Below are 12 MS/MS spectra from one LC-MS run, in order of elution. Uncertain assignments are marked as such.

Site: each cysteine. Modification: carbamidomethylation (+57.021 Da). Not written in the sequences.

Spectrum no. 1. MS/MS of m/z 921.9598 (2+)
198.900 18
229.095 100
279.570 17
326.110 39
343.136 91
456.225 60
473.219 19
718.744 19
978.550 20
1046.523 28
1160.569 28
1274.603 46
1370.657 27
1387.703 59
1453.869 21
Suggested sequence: NNNIINNNTNNTNQIK, 90%
Ions assigned:
1046.523 → y9
1160.569 → y10
1274.603 → y11
1387.703 → y12
229.095 → b2
343.136 → b3
456.225 → b4
1370.657 → y12-NH3
326.110 → b3-NH3

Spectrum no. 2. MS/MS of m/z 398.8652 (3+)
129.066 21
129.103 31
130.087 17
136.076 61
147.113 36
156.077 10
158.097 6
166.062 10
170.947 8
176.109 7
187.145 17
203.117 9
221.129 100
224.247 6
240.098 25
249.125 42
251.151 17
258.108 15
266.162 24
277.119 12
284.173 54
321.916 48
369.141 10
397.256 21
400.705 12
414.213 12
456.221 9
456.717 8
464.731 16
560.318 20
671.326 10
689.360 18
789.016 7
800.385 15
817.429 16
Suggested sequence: TFEQEYIHK, 99%
Ions assigned:
147.113 → y1
284.173 → y2
397.256 → y3
560.318 → y4
689.360 → y5
817.429 → y6
249.125 → b2
129.103 → y1-H2O
130.087 → y1-NH3
266.162 → y2-H2O
800.385 → y6-NH3
400.705 → y6-NH3(2+)
464.731 → y7-H2O(2+)
221.129 → a2
240.098 → EQ-H2O internal
251.151 → IH internal
258.108 → EQ internal
277.119 → FE internal
414.213 → YIH internal
136.076 → Y immonium

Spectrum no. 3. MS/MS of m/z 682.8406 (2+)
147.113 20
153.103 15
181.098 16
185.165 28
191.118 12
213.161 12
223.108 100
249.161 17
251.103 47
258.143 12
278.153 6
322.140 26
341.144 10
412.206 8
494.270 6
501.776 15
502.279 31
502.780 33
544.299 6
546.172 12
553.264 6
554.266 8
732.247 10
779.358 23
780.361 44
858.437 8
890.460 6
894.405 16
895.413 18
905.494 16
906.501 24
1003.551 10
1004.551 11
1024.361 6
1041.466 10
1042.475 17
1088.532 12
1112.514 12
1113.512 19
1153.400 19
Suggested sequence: YLTESGIYQYK, 90%
Ions assigned:
147.113 → y1
858.437 → y7
1088.532 → y9
249.161 → a2

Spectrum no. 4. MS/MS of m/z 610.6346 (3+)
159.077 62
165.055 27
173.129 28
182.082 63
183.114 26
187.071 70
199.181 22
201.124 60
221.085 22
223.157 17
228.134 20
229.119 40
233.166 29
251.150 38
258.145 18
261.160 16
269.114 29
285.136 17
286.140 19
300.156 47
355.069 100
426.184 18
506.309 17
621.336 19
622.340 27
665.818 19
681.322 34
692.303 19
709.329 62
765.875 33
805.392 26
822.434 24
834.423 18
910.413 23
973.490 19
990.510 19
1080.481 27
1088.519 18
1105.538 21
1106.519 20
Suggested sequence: DALISLHDEHFNYQK, 90%
Ions assigned:
1080.481 → y8
665.818 → y10(2+)
709.329 → y11(2+)
765.875 → y12(2+)
187.071 → b2
300.156 → b3
258.145 → y2-NH3
159.077 → a2

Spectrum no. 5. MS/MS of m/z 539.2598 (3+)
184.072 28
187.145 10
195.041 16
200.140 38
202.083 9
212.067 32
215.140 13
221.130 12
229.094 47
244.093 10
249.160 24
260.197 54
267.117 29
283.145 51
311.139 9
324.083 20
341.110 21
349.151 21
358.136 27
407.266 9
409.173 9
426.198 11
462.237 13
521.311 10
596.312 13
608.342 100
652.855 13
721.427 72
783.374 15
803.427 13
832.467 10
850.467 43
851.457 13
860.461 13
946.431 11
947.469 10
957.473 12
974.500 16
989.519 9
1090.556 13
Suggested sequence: NIEENEHIFDDIK, 60%
Ions assigned:
260.197 → y2
200.140 → a2

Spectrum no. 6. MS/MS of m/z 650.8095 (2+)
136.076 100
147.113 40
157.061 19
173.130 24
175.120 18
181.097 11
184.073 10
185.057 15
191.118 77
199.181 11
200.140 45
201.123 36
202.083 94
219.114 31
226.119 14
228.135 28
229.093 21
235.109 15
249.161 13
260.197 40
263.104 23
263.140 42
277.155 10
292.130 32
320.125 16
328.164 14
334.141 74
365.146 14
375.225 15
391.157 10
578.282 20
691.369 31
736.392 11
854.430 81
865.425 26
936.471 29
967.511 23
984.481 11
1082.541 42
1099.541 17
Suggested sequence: SNYAEDFVDIK, 99%
Ions assigned:
147.113 → y1
260.197 → y2
375.225 → y3
736.392 → y6
865.425 → y7
936.471 → y8
1099.541 → y9
202.083 → b2
365.146 → b3
184.073 → b2-H2O
185.057 → b2-NH3
136.076 → Y immonium
Probably mixed in: AFDIYLNESTK (2+), giving b2 219.114, b3 334.141, y5 578.282, y6 691.369, y7 854.430, y8 967.511, y9 1082.541

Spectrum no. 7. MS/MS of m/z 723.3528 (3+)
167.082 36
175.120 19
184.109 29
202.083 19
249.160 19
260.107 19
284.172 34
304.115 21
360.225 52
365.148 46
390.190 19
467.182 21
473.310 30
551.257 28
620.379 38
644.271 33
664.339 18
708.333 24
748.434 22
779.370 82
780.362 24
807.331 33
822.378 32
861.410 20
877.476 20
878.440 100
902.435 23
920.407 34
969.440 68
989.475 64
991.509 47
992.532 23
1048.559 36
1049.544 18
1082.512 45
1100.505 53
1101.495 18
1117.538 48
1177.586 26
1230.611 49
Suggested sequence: QMVSTDYIIQSNDFIEHK, 90%
Ions assigned:
284.172 → y2
902.435 → y7
989.475 → y8
1117.538 → y9
1230.611 → y10
260.107 → b2
1100.505 → y9-NH3
644.271 → b6-H2O
807.331 → b7-H2O
920.407 → b8-H2O
304.115 → STD internal
467.182 → STDY internal

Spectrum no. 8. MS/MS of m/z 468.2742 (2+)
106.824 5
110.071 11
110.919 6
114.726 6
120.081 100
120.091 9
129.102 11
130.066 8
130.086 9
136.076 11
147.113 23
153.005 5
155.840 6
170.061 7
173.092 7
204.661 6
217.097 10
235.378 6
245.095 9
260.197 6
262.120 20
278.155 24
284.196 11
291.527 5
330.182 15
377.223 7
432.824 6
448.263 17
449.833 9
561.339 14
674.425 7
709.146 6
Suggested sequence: FNIIAVMK, 99%
Ions assigned:
147.113 → y1
278.155 → y2
377.223 → y3
448.263 → y4
561.339 → y5
674.425 → y6
262.120 → b2
129.102 → y1-H2O
130.086 → y1-NH3
245.095 → b2-NH3
284.196 → IAV internal
120.081 → F immonium

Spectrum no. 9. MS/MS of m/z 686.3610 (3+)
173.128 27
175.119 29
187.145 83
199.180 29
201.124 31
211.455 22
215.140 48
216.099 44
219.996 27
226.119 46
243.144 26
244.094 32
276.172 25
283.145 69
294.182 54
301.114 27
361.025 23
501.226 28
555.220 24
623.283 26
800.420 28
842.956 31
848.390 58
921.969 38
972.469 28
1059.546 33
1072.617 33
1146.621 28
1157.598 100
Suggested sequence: LTNESLNKPLVYFEDFK, 90%
Ions assigned:
294.182 → y2
848.390 → y6
1157.598 → y9
800.420 → y13(2+)
921.969 → y15(2+)
215.140 → b2
276.172 → y2-H2O
187.145 → a2

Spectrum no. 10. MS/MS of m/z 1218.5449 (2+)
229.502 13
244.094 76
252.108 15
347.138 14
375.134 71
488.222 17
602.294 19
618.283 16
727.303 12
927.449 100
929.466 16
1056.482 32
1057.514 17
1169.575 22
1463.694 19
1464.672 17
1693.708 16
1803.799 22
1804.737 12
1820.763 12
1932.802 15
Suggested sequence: NEMIQQNDYMLEPLDEYYK, 90%
Ions assigned:
602.294 → y4
927.449 → y7
1056.482 → y8
1169.575 → y9
1463.694 → y11
244.094 → b2
375.134 → b3
488.222 → b4
1803.799 → y14-NH3
727.303 → b6-NH3
347.138 → a3
618.283 → PLDEY internal

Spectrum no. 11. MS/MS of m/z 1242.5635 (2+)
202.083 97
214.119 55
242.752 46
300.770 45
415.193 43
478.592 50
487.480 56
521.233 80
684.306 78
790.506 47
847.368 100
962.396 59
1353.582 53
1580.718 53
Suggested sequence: SNVNLDNFLNYDIDYYMNEK, 90%
Ions assigned:
521.233 → y4
684.306 → y5
847.368 → y6
962.396 → y7
1353.582 → y10
1580.718 → y12
202.083 → b2
415.193 → b4
214.119 → NV internal

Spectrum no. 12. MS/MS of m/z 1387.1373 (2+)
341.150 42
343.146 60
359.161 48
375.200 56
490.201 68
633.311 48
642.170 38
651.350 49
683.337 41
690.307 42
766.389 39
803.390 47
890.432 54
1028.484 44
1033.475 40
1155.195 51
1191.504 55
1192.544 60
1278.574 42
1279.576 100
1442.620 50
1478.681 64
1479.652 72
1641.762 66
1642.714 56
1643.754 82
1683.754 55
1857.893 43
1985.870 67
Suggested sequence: MGATEISVEDVYSLSYFDDYINNK, 90%
Ions assigned:
375.200 → y3
651.350 → y5
766.389 → y6
1028.484 → y8
1278.574 → y10
1478.681 → y12
1641.762 → y13
490.201 → b5
690.307 → b7
1033.475 → y17-H2O(2+)
343.146 → b4-H2O
359.161 → GATE internal

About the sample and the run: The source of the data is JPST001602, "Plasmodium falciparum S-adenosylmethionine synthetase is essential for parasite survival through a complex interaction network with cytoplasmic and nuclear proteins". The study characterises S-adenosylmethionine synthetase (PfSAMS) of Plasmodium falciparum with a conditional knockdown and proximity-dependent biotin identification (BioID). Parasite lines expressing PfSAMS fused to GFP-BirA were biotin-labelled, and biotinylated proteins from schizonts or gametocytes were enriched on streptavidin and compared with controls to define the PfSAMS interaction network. Sample conditions: organism: Plasmodium falciparum; strain: NF54; extract: streptavidin pull-down of biotinylated proteins; method: nanoLC-MS/MS Orbitrap Exploris 480 DDA positive mode. Peptides were generated by digestion with trypsin. The experiment used HCD for fragmentation.